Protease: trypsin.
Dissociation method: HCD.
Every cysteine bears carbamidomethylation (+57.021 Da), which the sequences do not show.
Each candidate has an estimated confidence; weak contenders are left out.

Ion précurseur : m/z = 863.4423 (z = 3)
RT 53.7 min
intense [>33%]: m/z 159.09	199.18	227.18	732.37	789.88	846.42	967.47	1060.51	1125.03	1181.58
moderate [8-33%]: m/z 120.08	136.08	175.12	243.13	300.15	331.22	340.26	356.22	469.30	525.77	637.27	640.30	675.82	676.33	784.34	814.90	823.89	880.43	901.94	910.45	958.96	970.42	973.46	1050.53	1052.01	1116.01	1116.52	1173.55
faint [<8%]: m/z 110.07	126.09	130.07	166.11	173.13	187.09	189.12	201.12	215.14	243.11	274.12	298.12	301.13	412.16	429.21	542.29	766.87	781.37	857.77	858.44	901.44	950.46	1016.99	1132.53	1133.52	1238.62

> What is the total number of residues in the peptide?
Residue count: 21.

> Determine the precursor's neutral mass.
The m/z less the proton mass (1.00728), all multiplied by 3, is 2587.305 Da.

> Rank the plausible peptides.
LLLEWNQLDLANDEIFTNDRR
Est. probability: 99%
Other candidates: none found

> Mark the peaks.
120.08 (immonium F), 159.09 (immonium W), 166.11 (y2++), 175.12 (y1), 199.18 (a2), 215.14 (LE-CO internal), 227.18 (b2), 243.11 (NQ internal), 243.13 (LE internal), 300.15 (DLA internal), 301.13 (WN internal), 331.22 (y2), 340.26 (b3), 356.22 (LLE internal), 429.21 (LEW internal), 469.30 (b4), 525.77 (y8++), 542.29 (LLEW internal), 640.30 (y10++), 675.82 (y11++), 676.33 (y11++ iso1), 732.37 (y12++), 781.37 (y13-NH3++), 789.88 (y13++), 846.42 (y14++), 857.77 (precursor-NH3+++), 901.44 (y15-H2O++), 901.94 (y15-NH3++), 910.45 (y15++), 958.96 (y16-NH3++), 967.47 (y16++), 1050.53 (y8), 1052.01 (y17-NH3++), 1060.51 (y17++), 1116.52 (y18-NH3++), 1125.03 (y18++), 1181.58 (y19++)

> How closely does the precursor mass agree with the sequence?
Error in ppm: +0.8 (calculated m/z 863.4416).